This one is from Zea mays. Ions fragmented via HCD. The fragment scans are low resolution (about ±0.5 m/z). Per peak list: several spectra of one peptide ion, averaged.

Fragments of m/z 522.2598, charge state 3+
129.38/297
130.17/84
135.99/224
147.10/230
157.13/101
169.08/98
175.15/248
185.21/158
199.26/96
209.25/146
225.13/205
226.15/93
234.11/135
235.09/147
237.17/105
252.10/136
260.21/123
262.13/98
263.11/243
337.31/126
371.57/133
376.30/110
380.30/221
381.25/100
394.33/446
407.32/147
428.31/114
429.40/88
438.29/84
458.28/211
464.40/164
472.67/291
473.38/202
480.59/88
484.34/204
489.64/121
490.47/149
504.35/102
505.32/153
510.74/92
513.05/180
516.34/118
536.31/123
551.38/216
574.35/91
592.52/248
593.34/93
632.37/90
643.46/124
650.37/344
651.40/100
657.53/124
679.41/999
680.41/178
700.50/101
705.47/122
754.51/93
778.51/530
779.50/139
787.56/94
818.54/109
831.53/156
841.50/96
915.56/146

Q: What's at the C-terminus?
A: Arginine, symbol R.

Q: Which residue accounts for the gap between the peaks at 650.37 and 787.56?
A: The gap comes to 137.19. The residue that fits is histidine (H), residue mass 137.06.

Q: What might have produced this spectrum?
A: GGHEGLVHVSQMASR
Estimated probability: 99%

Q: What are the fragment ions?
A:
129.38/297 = ?
130.17/84 = ?
135.99/224 = ?
147.10/230 = ?
157.13/101 = ?
169.08/98 = ?
175.15/248 = y1
185.21/158 = ?
199.26/96 = ?
209.25/146 = ?
225.13/205 = ?
226.15/93 = ?
234.11/135 = ?
235.09/147 = ?
237.17/105 = ?
252.10/136 = b3
260.21/123 = ?
262.13/98 = y2
263.11/243 = ?
337.31/126 = ?
371.57/133 = ?
376.30/110 = ?
380.30/221 = ?
381.25/100 = ?
394.33/446 = b8 2+
407.32/147 = ?
428.31/114 = ?
429.40/88 = ?
438.29/84 = b5
458.28/211 = y8 2+
464.40/164 = y4
472.67/291 = ?
473.38/202 = ?
480.59/88 = ?
484.34/204 = ?
489.64/121 = ?
490.47/149 = ?
504.35/102 = ?
505.32/153 = ?
510.74/92 = ?
513.05/180 = ?
516.34/118 = ?
536.31/123 = ?
551.38/216 = b6 or b11 2+
574.35/91 = y5-H2O
592.52/248 = y5
593.34/93 = y5 iso1
632.37/90 = ?
643.46/124 = ?
650.37/344 = b7
651.40/100 = b7 iso1
657.53/124 = y12 2+
679.41/999 = y6
680.41/178 = y6 iso1
700.50/101 = ?
705.47/122 = ?
754.51/93 = y14 2+
778.51/530 = y7
779.50/139 = y7 iso1
787.56/94 = b8
818.54/109 = ?
831.53/156 = ?
841.50/96 = ?
915.56/146 = y8